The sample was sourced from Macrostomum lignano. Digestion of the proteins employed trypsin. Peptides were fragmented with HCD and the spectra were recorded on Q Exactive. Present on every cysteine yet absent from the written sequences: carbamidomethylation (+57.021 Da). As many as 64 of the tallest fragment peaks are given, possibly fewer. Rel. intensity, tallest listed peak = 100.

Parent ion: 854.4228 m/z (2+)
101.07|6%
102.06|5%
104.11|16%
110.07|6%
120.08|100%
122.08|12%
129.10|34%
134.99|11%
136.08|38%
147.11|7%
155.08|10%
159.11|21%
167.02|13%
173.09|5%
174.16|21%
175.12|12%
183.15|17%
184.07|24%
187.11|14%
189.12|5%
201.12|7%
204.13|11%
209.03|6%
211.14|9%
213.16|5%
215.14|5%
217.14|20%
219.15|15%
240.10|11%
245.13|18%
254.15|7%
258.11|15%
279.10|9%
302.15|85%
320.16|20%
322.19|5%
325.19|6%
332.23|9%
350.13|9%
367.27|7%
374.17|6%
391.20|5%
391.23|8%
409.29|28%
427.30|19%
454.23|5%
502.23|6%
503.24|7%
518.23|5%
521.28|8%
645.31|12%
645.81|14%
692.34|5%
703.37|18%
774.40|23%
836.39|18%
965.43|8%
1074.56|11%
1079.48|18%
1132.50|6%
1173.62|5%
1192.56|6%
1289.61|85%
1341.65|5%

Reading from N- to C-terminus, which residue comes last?
Arginine, written R.

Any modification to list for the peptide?
None.

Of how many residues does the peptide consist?
Residues: 15.

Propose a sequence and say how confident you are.
  ATFVPLNEGEEAQFR: 99%

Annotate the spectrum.
101.07: imm Q | 102.06: imm E | 120.08: imm F | 155.08: b2-H2O | 173.09: b2 | 175.12: y1 | 302.15: b3-H2O | 320.16: b3 | 322.19: y2 | 325.19: int. PLN | 454.23: int. PLNE | 521.28: y4 | 645.31: y11 2+ | 645.81: y11 2+ 13C | 836.39: y7 | 965.43: y8 | 1079.48: y9 | 1192.56: y10 | 1289.61: y11

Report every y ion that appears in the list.
y1, y2, y4, y7, y8, y9, y10 and y11.